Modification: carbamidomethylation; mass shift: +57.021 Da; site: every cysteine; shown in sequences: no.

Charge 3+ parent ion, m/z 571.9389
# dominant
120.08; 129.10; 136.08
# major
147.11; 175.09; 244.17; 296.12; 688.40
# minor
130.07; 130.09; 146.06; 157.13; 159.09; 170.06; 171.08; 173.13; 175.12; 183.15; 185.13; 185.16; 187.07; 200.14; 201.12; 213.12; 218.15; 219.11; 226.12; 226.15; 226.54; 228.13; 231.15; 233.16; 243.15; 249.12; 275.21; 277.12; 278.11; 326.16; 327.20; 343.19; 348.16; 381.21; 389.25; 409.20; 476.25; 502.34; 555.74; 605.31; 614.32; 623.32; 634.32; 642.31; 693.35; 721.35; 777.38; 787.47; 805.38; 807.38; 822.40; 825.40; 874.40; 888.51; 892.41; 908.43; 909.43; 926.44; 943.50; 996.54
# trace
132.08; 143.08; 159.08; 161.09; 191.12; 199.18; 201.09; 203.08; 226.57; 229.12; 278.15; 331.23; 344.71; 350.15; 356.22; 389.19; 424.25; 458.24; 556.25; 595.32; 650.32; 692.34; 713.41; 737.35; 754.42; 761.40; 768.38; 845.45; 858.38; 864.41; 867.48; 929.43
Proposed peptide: WRPW[+15.9949]YSTSGTTMPK
Estimated probability: 0.70
Peaks accounted for: y_1-H2O = 129.10, imm(Y) = 136.08, y_2 = 244.17, y_1 = 147.11, y_1-NH3 = 130.09, b_4 = 642.31, y_7 = 721.35, y_6 = 634.32, y_4 = 476.25, y_9 = 909.43, imm(W) = 159.09, b_2 = 343.19, b_5 = 805.38, b_2-NH3 = 326.16, a_5 = 777.38, y_2-H2O = 226.15, b_6-H2O = 874.40, y_8 = 822.40, a_4 = 614.32, b_6 = 892.41, a_6 = 864.41, y_4-H2O = 458.24

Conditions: Origin (species): Fervidobacterium pennivorans DSM 9078. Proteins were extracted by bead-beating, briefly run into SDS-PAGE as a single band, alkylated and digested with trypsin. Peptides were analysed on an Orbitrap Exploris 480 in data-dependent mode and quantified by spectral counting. Experimental condition: strain: DSM 9078; genome: CP003260. enzyme=trypsin. Spectra from Orbitrap Exploris 480.